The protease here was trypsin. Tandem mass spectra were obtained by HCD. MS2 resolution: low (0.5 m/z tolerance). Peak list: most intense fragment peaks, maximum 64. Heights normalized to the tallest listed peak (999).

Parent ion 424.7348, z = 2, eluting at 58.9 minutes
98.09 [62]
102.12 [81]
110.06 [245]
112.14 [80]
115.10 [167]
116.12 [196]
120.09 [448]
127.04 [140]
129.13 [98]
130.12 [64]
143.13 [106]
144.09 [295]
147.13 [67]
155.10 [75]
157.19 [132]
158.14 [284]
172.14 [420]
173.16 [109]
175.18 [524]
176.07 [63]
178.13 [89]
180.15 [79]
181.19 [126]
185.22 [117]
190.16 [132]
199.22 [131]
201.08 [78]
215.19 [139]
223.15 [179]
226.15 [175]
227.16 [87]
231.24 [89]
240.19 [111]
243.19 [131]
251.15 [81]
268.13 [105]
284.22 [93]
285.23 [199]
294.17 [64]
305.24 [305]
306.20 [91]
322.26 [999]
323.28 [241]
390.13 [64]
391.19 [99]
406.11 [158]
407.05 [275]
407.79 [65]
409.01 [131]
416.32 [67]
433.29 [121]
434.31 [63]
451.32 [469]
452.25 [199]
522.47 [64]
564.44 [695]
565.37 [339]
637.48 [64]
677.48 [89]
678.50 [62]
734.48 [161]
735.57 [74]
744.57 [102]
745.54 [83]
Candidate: NGLLEFR
Confidence: high
Lower-ranked matches: none close
Mods: none
Elemental formula: C38H61N11O11
Calculated monoisotopic mass: 847.4552 Da
Mass error: -0.2 ppm
Matched intensity: 52%
Cleavages seen: 6 of 6
Observed mass: 847.455 Da
Explained peaks: 175.18 (y1), 322.26 (y2), 451.32 (y3), 564.44 (y4), 677.48 (y5), 734.48 (y6), 172.14 (b2), 285.23 (b3), 157.19 (y1-H2O), 158.14 (y1-NH3), 305.24 (y2-NH3), 433.29 (y3-H2O), 155.10 (b2-NH3), 268.13 (b3-NH3), 144.09 (a2), 120.09 (immonium F), 565.37 (y4 iso1), 735.57 (y6 iso1)